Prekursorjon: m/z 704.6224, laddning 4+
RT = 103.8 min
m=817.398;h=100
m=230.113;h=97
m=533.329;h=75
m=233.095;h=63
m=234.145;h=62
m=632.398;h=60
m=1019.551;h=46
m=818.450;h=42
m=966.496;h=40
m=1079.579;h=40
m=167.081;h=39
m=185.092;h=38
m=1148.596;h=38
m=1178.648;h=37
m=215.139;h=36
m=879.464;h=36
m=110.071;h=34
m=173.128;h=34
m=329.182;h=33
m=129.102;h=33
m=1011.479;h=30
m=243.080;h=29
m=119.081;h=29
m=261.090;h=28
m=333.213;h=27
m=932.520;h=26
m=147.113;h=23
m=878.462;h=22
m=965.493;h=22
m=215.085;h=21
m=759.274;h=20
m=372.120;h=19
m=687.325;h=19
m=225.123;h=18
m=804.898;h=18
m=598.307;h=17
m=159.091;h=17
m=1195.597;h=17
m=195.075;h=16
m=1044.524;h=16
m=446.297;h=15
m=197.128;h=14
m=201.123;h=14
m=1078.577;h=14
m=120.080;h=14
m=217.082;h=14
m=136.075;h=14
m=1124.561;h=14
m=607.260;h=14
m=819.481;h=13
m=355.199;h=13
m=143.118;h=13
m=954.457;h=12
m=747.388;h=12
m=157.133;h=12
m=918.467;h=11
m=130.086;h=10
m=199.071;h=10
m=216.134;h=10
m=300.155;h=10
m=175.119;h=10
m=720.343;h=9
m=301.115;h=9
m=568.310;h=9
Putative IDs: {"ELGLNPEKVNIDGGAIALGHPLGASGC(+57.02)R": 0.90}
Precursor mass error: +5.6 ppm | Cleavages seen: 12 of 27 | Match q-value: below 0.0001 | Source protein: Acetyl-CoA acetyltransferase, cytosolic (Acat2, Q8CAY6) | Location: 334-361 | Neutral mass: 2814.460 Da
Assignments:
* 110.071 = Imm-H
* 175.119 = y1
* 215.139 = a2
* 225.123 = b2-H2O
* 300.155 = b3
* 301.115 = DGGA internal
* 355.199 = PEK internal
* 568.310 = PEKVN internal
* 598.307 = y12++
* 607.260 = y6
* 720.343 = y7
* 747.388 = y16++
* 804.898 = y17++
* 817.398 = y8
* 918.467 = y19++
* 954.457 = y9
* 1011.479 = y10
* 1124.561 = y11
* 1195.597 = y12
Further peaks fit a co-eluting peptide: TQVLSPDSLFTAK (2+), giving y1 147.113, b2 230.113, b3 329.182, y8 878.462, y9 965.493, y10 1078.577

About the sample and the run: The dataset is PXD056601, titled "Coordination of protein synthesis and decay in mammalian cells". The material is from Mus musculus. The digestion used trypsin. Instrument: Orbitrap Exploris 480, HCD.